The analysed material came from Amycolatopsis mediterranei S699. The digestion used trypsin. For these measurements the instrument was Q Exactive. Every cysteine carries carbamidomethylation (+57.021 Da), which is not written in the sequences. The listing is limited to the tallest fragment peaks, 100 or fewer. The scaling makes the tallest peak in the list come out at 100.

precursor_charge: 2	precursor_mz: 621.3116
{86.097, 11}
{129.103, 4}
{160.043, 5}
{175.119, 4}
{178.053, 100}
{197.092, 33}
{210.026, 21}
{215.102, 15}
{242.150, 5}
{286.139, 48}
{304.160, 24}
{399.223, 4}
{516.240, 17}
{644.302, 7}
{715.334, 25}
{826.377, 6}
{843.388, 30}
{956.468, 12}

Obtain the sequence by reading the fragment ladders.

The precursor's neutral mass is 1240.609 Da, given m/z 621.3116 and charge 2+.

For the y series, read from the C-terminus and start from water plus a proton (19.018):
y1 175.119: +156.101 = R
y2 304.160: +129.041 = E
y4 516.240: +212.080 = a gap that could be D + P
y5 644.302: +128.062 = Q
y6 715.334: +71.032 = A
y7 843.388: +128.054 = Q
y8 956.468: +113.080 = L/I
Between the last y ion and the whole peptide (MH+): 285.15 = a gap that could be E + R, or V + W

b series, N-terminal residue first, counted from a proton (1.007):
b2 215.102: +214.095 = a gap that could be D + V
b3 286.139: +71.037 = A
b4 399.223: +113.084 = L/I

Together the steps give <gap 214.095>ALQAQ<gap 212.080>ER, with each open stretch written as its mass. L = Leu or Ile.

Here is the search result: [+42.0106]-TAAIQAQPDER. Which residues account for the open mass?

The gap of 214.095 is [+42.0106]-TA, calculated 214.095.
The gap of 212.080 is PD, calculated 212.080.
The peptide's calculated mass is 1240.605 Da.

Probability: 99%
Marked peaks: 86.097: imm(L/I), 175.119: y1, 197.092: b2-H2O, 215.102: b2, 242.150: internal IQ, 286.139: b3, 304.160: y2, 399.223: b4, 516.240: y4, 644.302: y5, 715.334: y6, 826.377: y7-NH3, 843.388: y7, 956.468: y8